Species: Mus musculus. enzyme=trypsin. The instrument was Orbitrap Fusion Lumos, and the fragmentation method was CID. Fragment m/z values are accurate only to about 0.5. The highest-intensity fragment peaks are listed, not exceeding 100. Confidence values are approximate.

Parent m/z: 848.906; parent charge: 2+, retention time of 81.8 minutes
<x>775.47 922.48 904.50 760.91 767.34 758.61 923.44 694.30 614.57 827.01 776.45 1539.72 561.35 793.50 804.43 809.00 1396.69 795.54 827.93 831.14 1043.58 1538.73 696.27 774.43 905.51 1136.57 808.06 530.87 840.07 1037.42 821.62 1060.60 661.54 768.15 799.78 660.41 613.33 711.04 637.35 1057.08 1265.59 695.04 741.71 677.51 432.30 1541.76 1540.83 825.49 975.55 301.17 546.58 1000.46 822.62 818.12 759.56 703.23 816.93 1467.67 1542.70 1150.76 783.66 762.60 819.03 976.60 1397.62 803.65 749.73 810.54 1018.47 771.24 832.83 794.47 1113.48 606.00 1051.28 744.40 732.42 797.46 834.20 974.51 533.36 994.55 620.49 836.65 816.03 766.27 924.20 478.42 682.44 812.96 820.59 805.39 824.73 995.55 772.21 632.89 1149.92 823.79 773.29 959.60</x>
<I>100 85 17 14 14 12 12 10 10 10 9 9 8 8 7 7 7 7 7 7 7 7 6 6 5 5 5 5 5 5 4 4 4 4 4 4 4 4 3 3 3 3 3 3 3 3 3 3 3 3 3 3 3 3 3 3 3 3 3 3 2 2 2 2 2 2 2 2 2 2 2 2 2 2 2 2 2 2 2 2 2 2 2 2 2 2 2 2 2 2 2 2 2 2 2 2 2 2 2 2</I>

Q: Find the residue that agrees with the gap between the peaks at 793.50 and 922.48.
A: Observed difference: 128.98. Matching residue: glutamate (E). Residue mass: 129.04.

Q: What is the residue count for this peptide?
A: It has 12 residues.

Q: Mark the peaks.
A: {"b1": 301.17, "b2": 432.30, "a3": 533.36, "b3": 561.35, "y5": 637.35, "b4": 660.41, "b10^2+": 694.30, "b11^2+": 758.61, "b5": 775.47, "y6": 793.50, "y6 iso1": 794.47, "b6": 904.50, "y7": 922.48, "y7 iso1": 923.44, "y8": 1037.42, "b7-NH3": 1043.58, "b7": 1060.60, "y9": 1136.57, "y10": 1265.59, "y11": 1396.69, "y11 iso1": 1397.62}

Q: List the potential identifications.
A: [TMT6plex]-AMEVDERPTEQY, 99%

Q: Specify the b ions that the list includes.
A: b1, b2, b3, b4, b5, b6, b7, b10 and b11.